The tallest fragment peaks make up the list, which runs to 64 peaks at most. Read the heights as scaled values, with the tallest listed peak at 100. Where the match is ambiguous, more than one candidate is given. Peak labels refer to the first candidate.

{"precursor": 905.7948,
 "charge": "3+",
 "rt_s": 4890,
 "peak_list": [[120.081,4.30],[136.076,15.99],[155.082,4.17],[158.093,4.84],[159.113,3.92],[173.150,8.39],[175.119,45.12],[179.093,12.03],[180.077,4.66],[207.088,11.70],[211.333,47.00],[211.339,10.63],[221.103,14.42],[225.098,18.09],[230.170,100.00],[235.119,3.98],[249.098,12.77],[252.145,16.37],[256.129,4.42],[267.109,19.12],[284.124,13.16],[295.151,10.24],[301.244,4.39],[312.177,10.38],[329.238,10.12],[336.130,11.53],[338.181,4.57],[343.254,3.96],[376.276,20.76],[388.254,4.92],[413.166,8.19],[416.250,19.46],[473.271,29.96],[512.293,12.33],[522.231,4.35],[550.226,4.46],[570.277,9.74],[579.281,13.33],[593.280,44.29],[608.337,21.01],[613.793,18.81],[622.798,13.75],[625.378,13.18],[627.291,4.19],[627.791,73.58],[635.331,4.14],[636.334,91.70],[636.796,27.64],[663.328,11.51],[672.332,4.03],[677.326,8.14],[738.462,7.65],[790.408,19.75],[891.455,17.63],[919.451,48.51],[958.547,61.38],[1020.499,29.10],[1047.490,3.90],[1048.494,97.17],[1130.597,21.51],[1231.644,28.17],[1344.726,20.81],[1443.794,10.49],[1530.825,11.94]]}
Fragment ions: {"175.12": "y1+", "312.18": "y2+", "512.29": "y4+", "625.38": "y5+", "738.46": "y6+", "958.55": "y8+", "1130.60": "y10+", "1231.64": "y11+", "1344.73": "y12+", "1443.79": "y13+", "1530.83": "y14+", "416.25": "b1+", "473.27": "b2+", "636.33": "b3+", "790.41": "b5+", "919.45": "b6+", "1048.49": "b7+", "593.28": "b8++", "636.80": "b9++", "158.09": "y1-NH3+", "295.15": "y2-NH3+", "627.79": "b9-H2O++", "677.33": "b10-H2O++", "388.25": "a1+", "608.34": "a3+", "891.46": "a6+", "1020.50": "a7+", "155.08": "int(PG)", "207.09": "int(HS-H2O)", "225.10": "int(HS)", "249.10": "int(EH-H2O)", "267.11": "int(EH)", "284.12": "int(PGE)", "338.18": "int(SIH)", "413.17": "int(PGEE)", "550.23": "int(PGEEH)", "136.08": "imm(Y)", "230.17": "whole tag"}
Rank 1: [TMT6plex]-WGYPGEEHSVLTGDGYILSIHR (secure)
Formula: C121[13C]4H184N31[15N]O36
Error: -1.1 ppm
Bond coverage: 17 of 21
Protein match: Lysosomal acid lipase/cholesteryl ester hydrolase (Lipa, Q9Z0M5)
Residues: 42-63
Order not fixed by the main ion series: P4-G5, G13-D14, G15-Y16, S19-I20

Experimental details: The analysed material came from Mus musculus. Sample details: material: liver. Protease: trypsin. Measured on Q Exactive HF.